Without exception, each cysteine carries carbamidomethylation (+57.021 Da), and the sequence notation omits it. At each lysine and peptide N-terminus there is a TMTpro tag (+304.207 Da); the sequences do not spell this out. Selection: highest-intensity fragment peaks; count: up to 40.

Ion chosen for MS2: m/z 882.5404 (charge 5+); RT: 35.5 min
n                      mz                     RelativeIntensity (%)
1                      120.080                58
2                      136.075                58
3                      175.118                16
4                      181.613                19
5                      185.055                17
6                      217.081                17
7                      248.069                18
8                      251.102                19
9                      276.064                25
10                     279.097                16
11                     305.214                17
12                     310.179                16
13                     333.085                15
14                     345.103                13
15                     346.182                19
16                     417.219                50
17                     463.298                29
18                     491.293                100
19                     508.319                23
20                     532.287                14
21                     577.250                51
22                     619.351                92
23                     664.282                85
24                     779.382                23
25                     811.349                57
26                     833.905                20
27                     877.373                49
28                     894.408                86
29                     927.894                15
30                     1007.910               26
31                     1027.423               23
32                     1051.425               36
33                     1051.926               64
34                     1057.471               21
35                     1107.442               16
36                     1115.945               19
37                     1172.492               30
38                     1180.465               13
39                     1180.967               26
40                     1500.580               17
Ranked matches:
1. WQCDYDNDCGDNSDEESCTPRPCSESEFSCANGR [0.99]
Calculated monoisotopic mass: 4407.6701 Da
Mass error: -1.0 ppm
Share of listed intensity explained: 92%
Backbone bonds with an ion: 20 of 33
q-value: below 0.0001
From protein: Prolow-density lipoprotein receptor-related protein 1 (LRP1, Q07954)
Precursor neutral mass: 4407.666 Da
Order not fixed by the main ion series: N7-D14, P20-R21, P22-E25, S26-E27, N32-G33
Explained peaks: {"175.118": "y1", "346.182": "y3", "417.219": "y4", "577.250": "y5", "664.282": "y6", "811.349": "y7", "1027.423": "y9", "1500.580": "y13", "877.373": "y15^2", "927.894": "y16^2", "1007.910": "y17^2", "1051.425": "y18^2", "1115.945": "y19^2", "1180.465": "y20^2", "491.293": "b1", "619.351": "b2", "779.382": "b3", "894.408": "b4", "1057.471": "b5", "1172.492": "b6", "1107.442": "y19-17^2", "463.298": "a1", "217.081": "int(ES)", "248.069": "int(SC)", "251.102": "int(DY-28)", "276.064": "int(CD)", "279.097": "int(DY)", "333.085": "int(DCG)", "345.103": "int(DND)", "120.080": "F immonium", "136.075": "Y immonium", "305.214": "cleaved tag", "1051.926": "y18^2 iso1", "1180.967": "y20^2 iso1"}

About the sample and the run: Sample origin: Homo sapiens. Sample conditions: strain: RPE1; material: cells; tmt mix: wild type and Cdh1 mutant, barasertib and untreated. The digest was prepared with trypsin. Acquisition details: instrument Orbitrap Eclipse, fragmentation HCD.